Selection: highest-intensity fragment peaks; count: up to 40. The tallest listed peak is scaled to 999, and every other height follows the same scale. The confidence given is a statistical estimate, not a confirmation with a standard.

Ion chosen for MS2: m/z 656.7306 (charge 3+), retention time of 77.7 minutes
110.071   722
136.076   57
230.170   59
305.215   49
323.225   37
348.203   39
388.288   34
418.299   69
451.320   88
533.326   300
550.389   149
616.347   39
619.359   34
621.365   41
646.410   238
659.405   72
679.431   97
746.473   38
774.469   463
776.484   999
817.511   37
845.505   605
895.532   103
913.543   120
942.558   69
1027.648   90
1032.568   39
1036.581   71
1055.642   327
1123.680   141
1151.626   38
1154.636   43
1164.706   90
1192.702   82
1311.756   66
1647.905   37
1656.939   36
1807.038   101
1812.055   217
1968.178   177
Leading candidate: (+304.21)-LDIQAPLHPEK(+304.21)V
Certainty: high, 99%
Mods: a TMTpro tag on the N-terminus and a TMTpro tag on K11
Matched intensity: 83%
Peptide ends: one end was not made by the enzyme
Residues whose order the peaks leave open: K11-V12
Peak assignments:
110.071  immonium H
305.215  cleaved tag
348.203  internal PLH
418.299  b1
533.326  b2
550.389  y2
646.410  b3
659.405  internal PEK(+304.21)
679.431  y3
746.473  a4
774.469  b4
776.484  y4
817.511  a5
845.505  b5
895.532  y5-H2O
913.543  y5
942.558  b6
1027.648  a7
1055.642  b7
1123.680  y7
1164.706  a8
1192.702  b8
1968.178  precursor

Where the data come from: Sampled organism(s): Rattus norvegicus. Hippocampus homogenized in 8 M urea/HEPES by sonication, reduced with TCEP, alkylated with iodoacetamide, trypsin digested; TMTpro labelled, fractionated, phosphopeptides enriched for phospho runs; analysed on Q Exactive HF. Conditions of this sample: material: hippocampus; time: young adult (8 weeks old at start); tmt mix: ethanol gavage and water gavage rats; fraction: 5. Protease for the digest: trypsin. For these measurements the instrument was Q Exactive HF.